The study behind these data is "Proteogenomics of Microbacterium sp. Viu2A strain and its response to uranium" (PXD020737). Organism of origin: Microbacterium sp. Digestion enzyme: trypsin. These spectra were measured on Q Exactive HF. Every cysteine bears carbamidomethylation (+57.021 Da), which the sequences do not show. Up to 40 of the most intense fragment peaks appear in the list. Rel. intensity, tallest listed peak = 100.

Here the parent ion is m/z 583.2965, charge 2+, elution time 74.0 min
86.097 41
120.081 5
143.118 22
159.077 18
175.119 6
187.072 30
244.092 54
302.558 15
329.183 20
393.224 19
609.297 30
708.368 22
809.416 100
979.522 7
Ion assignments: y7+ at 809.416; b3+ at 244.092; L/I immonium at 86.097; b2+ at 187.072; y5+ at 609.297; y6+ at 708.368; y3+ at 393.224; a2+ at 159.077; y9+ at 979.522; y1+ at 175.119; F immonium at 120.081
Candidate peptides:
  DAGITVTDFAR (confident, 99%)
Modified residues: none
Monoisotopic mass: 1164.5775 Da
Precursor mass error: +0.8 ppm
Matched intensity: 85%
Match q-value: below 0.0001
Source protein: Translation elongation factor Ts (tsf, A0ACD4B1G6)
Neutral mass: 1164.578 Da